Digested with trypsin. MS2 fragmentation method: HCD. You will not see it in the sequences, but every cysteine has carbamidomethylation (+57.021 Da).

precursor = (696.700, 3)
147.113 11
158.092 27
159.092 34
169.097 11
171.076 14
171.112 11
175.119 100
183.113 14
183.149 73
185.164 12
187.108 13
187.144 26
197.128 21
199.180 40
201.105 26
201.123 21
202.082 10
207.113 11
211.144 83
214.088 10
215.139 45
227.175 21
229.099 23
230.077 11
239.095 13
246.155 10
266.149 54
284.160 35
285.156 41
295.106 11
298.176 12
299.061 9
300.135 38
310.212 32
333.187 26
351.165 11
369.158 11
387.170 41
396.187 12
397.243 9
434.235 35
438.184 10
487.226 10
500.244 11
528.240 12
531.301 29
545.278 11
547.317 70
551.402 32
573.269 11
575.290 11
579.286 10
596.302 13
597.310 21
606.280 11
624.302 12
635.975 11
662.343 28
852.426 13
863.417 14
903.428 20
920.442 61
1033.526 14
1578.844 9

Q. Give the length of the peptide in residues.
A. The peptide is 20 residues long.

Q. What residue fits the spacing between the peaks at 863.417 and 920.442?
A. They sit 57.025 apart, and that matches glycine (G) (residue mass 57.021).

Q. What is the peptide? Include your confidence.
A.
1) IDQNGIISTLLGSNDLTSAR (confidence 99%)

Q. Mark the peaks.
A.
  158.092 y1-NH3
  175.119 y1
  201.123 a2
  246.155 y2
  285.156 int(NGI)
  333.187 y3
  434.235 y4
  500.244 a5
  528.240 b5
  547.317 y5
  624.302 b6-NH3
  662.343 y6
  863.417 y8
  920.442 y9
  1033.526 y10

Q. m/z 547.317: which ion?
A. The ion observed at m/z 547.317 is y5. It represents the last 5 residues (LTSAR), charge 1+.

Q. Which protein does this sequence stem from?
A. Teneurin-4 (TENM4, Q6N022), residues 1372 to 1391.

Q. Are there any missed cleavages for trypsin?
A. None were missed.